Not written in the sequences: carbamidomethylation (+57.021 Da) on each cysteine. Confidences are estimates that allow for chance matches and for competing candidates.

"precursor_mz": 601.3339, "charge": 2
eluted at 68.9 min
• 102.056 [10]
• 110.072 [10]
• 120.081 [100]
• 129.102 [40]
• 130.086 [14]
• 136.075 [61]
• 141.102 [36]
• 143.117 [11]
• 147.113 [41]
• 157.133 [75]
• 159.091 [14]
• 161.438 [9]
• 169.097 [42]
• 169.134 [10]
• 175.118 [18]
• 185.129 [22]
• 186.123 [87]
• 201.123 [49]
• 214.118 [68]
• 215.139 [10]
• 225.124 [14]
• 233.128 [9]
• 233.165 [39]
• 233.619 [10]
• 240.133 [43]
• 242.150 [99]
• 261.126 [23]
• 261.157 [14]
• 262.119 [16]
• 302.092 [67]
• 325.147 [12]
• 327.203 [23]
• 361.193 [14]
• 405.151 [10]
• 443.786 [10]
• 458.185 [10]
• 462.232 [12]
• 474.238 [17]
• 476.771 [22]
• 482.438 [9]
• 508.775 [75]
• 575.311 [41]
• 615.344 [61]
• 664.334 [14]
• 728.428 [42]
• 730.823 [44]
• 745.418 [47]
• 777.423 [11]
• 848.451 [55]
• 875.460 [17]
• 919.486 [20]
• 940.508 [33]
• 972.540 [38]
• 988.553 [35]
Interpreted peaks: y1 at 147.113; y7 at 615.344; y8 at 728.428; y9 at 875.460; y10 at 988.553; b2 at 214.118; b3 at 327.203; b4 at 474.238; y1-H2O at 129.102; y1-NH3 at 130.086; a2 at 186.123
Assignment: NVLM(+15.99)IGPTGVGK
Conf.: 0.90
Chemical formula: C52H92N14O16S
Intensity explained: 26%
Bond coverage: 5 of 11
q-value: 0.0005
From protein: HslU--HslV peptidase ATPase subunit (BSQ50_06130, A0A3S6QYH5)
Taxon: Liquorilactobacillus nagelii
Precursor neutral mass: 1200.653 Da
Residues the ladder does not order: N1-V2, G6-G11
Probable co-eluting peptide: EVGGLAVIGTER, 2+, precursor 600.83. Ions: y1 at 175.118; y4 at 462.232; y5 at 575.311; y7 at 745.418; y10 at 972.540

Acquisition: Sample details: organism: Liquorilactobacillus hordei; strain: TMW 1.1822; material: whole culture cells; treatment: none (single culture); time: 10 hour; medium: water kefir medium. Peptides were generated by digestion with trypsin. MS instrument: Q Exactive HF | fragmentation: HCD.